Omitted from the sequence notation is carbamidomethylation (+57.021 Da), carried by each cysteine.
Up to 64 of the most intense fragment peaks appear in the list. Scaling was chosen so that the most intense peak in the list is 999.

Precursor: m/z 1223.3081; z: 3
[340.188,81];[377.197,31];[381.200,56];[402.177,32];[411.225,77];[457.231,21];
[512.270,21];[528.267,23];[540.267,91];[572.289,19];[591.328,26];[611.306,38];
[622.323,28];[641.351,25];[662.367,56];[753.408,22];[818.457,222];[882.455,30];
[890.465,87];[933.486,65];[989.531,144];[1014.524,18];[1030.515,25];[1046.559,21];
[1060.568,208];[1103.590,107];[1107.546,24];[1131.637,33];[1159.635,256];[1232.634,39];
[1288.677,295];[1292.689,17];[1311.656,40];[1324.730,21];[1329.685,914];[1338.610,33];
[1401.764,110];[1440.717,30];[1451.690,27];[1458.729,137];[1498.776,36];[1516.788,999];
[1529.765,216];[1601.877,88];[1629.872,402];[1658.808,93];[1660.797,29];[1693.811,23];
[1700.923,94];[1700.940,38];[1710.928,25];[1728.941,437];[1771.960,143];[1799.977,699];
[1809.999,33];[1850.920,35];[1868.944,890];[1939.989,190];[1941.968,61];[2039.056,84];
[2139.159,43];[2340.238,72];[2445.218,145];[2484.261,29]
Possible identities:
  SHRPGQQVVAVEIDIVAPLEAEPEGLDGVATIMAR (high)
Chemical formula: C159H263N45O52S; Calculated mass: 3666.9039 Da; Explained intensity: 87%; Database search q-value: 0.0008; Protein's organism: Streptomyces rimosus; Measured neutral mass: 3666.902 Da
Matched peaks:
[340.188,81] "PLE internal";[377.197,31] "y3";[381.200,56] "b3";[402.177,32] "?";[411.225,77] "APLE internal";[457.231,21] "VEID internal";
[512.270,21] "?";[528.267,23] "?";[540.267,91] "PLEAE internal";[572.289,19] "?";[591.328,26] "y5";[611.306,38] "?";
[622.323,28] "?";[641.351,25] "?";[662.367,56] "y6";[753.408,22] "?";[818.457,222] "y8";[882.455,30] "?";
[890.465,87] "b8";[933.486,65] "y9";[989.531,144] "b9";[1014.524,18] "?";[1030.515,25] "?";[1046.559,21] "y10";
[1060.568,208] "b10";[1103.590,107] "y11";[1107.546,24] "?";[1131.637,33] "a11";[1159.635,256] "b11";[1232.634,39] "y12";
[1288.677,295] "b12";[1292.689,17] "?";[1311.656,40] "?";[1324.730,21] "?";[1329.685,914] "y13";[1338.610,33] "?";
[1401.764,110] "b13";[1440.717,30] "y14-H2O";[1451.690,27] "?";[1458.729,137] "y14";[1498.776,36] "b14-H2O";[1516.788,999] "b14";
[1529.765,216] "y15";[1601.877,88] "a15";[1629.872,402] "b15";[1658.808,93] "y16";[1660.797,29] "?";[1693.811,23] "?";
[1700.923,94] "?";[1700.940,38] "a16";[1710.928,25] "b16-H2O";[1728.941,437] "b16";[1771.960,143] "?";[1799.977,699] "b17";
[1809.999,33] "?";[1850.920,35] "y18-H2O";[1868.944,890] "y18";[1939.989,190] "y19";[1941.968,61] "?";[2039.056,84] "y20";
[2139.159,43] "b20";[2340.238,72] "?";[2445.218,145] "?";[2484.261,29] "?"

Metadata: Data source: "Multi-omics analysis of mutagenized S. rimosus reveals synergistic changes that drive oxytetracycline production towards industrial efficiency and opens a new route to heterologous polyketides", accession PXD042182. Sample origin: Streptomyces rimosus subsp. rimosus. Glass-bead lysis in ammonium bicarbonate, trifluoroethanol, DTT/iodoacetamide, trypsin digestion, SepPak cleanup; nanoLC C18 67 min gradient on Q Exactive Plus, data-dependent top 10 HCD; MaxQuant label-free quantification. Experimental condition: material: cells. Enzymatic digestion was performed using trypsin. Fragments with a clear isotope pattern were recalculated as singly charged ions.